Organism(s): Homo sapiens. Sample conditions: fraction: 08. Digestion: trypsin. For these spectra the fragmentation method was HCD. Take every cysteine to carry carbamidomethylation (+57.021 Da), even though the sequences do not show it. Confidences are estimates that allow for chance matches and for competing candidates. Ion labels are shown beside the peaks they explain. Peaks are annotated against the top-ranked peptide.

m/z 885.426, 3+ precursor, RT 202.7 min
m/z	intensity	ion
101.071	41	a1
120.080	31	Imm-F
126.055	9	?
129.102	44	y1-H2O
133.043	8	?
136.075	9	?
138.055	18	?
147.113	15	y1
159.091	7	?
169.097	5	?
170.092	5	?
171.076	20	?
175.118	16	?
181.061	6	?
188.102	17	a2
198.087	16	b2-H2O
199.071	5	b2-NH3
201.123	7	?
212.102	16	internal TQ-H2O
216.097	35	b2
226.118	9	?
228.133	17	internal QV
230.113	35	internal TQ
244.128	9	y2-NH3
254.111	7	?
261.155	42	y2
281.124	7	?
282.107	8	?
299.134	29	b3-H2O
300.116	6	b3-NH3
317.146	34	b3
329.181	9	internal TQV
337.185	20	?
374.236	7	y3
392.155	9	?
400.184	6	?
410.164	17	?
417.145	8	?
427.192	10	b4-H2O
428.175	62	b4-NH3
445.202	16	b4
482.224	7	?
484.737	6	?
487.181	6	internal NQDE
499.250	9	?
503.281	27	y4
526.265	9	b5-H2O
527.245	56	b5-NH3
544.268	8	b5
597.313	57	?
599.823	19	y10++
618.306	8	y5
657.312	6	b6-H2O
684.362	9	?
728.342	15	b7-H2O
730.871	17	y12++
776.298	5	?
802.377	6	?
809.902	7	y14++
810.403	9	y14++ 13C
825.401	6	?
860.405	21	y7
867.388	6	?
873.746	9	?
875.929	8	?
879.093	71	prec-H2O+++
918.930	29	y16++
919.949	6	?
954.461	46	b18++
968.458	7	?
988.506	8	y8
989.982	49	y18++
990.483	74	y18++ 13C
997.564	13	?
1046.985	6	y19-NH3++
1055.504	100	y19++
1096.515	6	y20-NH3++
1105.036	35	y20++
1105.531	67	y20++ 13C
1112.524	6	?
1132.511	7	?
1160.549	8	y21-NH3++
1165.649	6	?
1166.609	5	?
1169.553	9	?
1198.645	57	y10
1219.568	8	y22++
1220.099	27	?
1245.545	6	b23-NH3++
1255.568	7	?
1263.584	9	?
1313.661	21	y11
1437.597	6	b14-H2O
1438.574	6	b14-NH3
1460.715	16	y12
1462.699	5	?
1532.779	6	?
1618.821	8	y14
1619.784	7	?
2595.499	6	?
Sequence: QSTQVMAASMSAFDPLKNQDEINK picked at isotope +1
Match confidence: 0.90
Mods: none
Monoisotopic mass: 2652.2524 Da
Intensity explained: 75%
Backbone bonds with an ion: 18 of 23
Protein match: Protein TFG (TFG, Q92734)
Neutral mass: 2653.256 Da (M+1 peak)